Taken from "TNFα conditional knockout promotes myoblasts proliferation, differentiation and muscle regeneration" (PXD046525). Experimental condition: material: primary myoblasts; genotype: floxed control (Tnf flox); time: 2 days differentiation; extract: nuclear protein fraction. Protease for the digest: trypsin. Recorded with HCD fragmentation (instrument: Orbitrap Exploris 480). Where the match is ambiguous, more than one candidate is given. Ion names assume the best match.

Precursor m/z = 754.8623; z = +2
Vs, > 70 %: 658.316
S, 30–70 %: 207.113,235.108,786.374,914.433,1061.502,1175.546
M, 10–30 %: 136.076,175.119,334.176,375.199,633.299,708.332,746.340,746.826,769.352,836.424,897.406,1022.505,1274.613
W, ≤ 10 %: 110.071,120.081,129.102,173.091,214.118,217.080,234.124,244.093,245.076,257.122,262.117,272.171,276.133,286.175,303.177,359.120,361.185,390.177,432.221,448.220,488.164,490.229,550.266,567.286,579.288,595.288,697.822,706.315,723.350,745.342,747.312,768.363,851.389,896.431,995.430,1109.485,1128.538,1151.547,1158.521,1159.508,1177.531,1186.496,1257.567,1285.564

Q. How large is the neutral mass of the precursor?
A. Applying (m/z − 1.00728) × 2 yields 1507.710 Da.

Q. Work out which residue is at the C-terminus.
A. Arginine, written R.

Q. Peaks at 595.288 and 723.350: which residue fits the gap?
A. The separation is 128.062, consistent with glutamine (Q) at residue mass 128.059.

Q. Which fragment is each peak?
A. 175.119 y1 | 375.199 y3 | 490.229 y4 | 658.316 y6 | 786.374 y7 | 914.433 y8 | 1061.502 y9 | 1175.546 y10 | 1274.613 y11 | 235.108 b2 | 334.176 b3 | 448.220 b4 | 595.288 b5 | 723.350 b6 | 768.363 y7-H2O | 769.352 y7-NH3 | 897.406 y8-NH3 | 1158.521 y10-NH3 | 706.315 b6-NH3 | 207.113 a2 | 746.340 precursor-NH3^2+ | 214.118 int VN | 234.124 int NF-CO | 257.122 int QQ | 262.117 int NF | 276.133 int FQ | 361.185 int VNF | 390.177 int NFQ | 120.081 imm. F | 136.076 imm. Y

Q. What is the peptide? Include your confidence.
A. AYVNFQQPADAER (secure, 99%)

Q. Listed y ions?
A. y1, y3, y4, y6, y7, y8, y9, y10 and y11.

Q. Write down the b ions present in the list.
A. b2, b3, b4, b5 and b6.